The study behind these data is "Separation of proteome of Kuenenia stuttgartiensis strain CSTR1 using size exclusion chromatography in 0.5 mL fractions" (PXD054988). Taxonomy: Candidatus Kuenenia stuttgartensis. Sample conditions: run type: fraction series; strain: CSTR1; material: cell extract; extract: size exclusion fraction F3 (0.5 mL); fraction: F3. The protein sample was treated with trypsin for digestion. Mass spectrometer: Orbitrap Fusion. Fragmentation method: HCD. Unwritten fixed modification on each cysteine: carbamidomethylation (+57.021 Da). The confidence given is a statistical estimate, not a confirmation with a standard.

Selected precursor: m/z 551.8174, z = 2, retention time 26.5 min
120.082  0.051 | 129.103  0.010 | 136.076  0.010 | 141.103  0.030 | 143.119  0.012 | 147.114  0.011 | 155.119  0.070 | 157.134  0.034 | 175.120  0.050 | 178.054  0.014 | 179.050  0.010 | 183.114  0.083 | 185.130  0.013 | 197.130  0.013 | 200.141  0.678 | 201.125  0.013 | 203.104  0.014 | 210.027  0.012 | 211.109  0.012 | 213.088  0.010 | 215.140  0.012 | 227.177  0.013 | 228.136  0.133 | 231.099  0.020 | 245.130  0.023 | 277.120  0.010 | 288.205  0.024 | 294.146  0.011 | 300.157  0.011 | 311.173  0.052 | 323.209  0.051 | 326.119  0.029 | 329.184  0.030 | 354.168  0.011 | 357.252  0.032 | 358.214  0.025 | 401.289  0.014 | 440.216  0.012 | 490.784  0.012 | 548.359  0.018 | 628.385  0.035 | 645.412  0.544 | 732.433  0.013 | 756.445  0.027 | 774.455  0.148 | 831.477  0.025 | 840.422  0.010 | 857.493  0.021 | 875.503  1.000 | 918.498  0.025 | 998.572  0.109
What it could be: {"NITEPFILR": "secure, 99%"}
PTMs: none
Calculated monoisotopic mass: 1101.6182 Da
Explained intensity: 83%
Bond coverage: 7 of 8
From protein: Uridylate kinase (pyrH, Q1Q2J3)
Position in protein: 118-126
Observed mass: 1101.620 Da
Residues the ladder does not order: N1-I2
Peak identities: 875.503 [y7], 200.141 [a2], 645.412 [y5], 774.455 [y6], 228.136 [b2], 311.173 [b3-H2O], 120.082 [imm F], 323.209 [y5++], 175.120 [y1], 628.385 [y5-NH3], 329.184 [b3], 756.445 [y6-H2O], 358.214 [int. PFI], 288.205 [y2], 245.130 [int. PF], 857.493 [y7-H2O], 231.099 [int. TE], 548.359 [y4], 203.104 [int. TE-CO], 401.289 [y3], 227.177 [int. IL], 197.130 [int. IT-H2O], 440.216 [b4-H2O], 215.140 [int. IT], 211.109 [b2-NH3], 213.088 [int. TE-H2O]